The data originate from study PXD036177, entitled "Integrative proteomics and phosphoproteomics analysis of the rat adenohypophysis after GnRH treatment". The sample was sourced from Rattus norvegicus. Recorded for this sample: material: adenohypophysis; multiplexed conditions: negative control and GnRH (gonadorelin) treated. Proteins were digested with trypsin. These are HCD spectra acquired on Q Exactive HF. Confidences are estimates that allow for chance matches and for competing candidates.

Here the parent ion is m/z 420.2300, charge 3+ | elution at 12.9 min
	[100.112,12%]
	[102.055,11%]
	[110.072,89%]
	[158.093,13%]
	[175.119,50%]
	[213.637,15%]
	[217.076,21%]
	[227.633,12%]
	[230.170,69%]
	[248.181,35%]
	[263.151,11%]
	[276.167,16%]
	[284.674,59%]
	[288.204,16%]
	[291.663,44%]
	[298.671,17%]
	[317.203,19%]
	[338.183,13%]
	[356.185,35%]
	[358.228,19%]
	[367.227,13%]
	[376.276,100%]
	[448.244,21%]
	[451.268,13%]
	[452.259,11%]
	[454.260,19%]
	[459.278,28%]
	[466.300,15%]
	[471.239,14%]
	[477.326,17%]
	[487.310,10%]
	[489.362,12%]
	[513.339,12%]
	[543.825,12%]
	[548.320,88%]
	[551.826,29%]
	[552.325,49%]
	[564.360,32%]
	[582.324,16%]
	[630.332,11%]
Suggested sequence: [+229.1629]-QTHDPIYR (confident, 99%)
PTMs: a TMT 6/10/11-plex tag on the N-terminus
Calculated monoisotopic mass: 1257.6669 Da
Protein: alpha-1,2-Mannosidase (Man1c1, A0A8I5ZVG8)
Protein's organism: Rattus norvegicus
Residues the ladder does not order: none
Peak identities:
- imm H, 110.072
- y1-NH3, 158.093
- y1, 175.119
- whole tag, 230.170
- b3²⁺, 298.671
- y2, 338.183
- b4²⁺, 356.185
- b1, 358.228
- y3, 451.268
- b2, 459.278
- y4, 548.320